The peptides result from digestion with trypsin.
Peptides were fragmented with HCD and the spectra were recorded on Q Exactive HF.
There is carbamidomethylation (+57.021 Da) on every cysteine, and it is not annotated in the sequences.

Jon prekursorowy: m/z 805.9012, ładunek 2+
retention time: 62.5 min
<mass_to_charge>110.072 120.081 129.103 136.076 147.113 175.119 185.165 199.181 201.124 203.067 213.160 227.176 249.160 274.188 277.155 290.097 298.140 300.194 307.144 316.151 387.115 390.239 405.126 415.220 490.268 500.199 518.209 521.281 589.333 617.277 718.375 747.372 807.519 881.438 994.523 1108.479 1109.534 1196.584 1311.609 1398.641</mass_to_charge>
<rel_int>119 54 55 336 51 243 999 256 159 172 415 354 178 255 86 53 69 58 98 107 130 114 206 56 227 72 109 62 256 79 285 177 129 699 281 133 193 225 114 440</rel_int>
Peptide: ILYISCNPETLCK
Match confidence: 99%
Other candidates: none close
Mods: only the fixed ones
Precursor mass error: +2.1 ppm
Neutral mass: 1609.788 Da
Identified fragments: {"y1-H2O": 129.103, "imm. Y": 136.076, "y1": 147.113, "a2": 199.181, "b2": 227.176, "y2": 307.144, "b3": 390.239, "y4": 521.281, "y6": 747.372, "y9": 1108.479}